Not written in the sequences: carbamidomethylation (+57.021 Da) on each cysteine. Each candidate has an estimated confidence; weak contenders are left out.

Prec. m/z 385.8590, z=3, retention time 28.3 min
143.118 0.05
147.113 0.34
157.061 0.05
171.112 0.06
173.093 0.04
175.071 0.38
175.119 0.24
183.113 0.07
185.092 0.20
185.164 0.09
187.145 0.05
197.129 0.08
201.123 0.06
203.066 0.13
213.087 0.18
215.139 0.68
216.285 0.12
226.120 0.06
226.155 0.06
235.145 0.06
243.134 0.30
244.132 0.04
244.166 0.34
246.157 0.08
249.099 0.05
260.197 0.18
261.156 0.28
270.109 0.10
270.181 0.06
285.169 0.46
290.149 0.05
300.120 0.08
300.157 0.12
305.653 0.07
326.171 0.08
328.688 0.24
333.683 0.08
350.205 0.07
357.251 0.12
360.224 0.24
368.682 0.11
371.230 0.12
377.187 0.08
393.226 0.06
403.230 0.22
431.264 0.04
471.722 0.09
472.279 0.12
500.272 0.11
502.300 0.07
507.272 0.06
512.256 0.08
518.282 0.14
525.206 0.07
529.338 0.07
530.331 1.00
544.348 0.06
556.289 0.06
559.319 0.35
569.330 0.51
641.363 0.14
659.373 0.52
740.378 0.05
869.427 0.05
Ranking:
* DQHSGLEEIK | 90%
Chemical formula: C48H78N14O19 | Share of listed intensity explained: 10% | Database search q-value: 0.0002 | Order taken from the database: D1-G5
Ions assigned: {"y1": 147.113, "y2": 260.197, "y3-H2O": 371.230, "y4-H2O": 500.272, "y9-NH3++": 512.256, "y4": 518.282, "b5": 525.206}
Probable co-eluting peptide: DPGVLDR, charge 2, m/z 386.20; its peaks: y1 175.119, b2 213.087, b3 270.109, y2 290.149, y3 403.230, y4 502.300, y5 559.319

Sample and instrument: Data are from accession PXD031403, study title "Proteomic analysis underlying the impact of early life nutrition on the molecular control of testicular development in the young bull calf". The biological material was derived from Bos taurus. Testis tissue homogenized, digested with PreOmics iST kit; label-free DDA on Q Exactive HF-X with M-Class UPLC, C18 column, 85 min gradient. Conditions of this sample: material: testes parenchyma. Cleaved with trypsin. MS2 fragmentation method: HCD.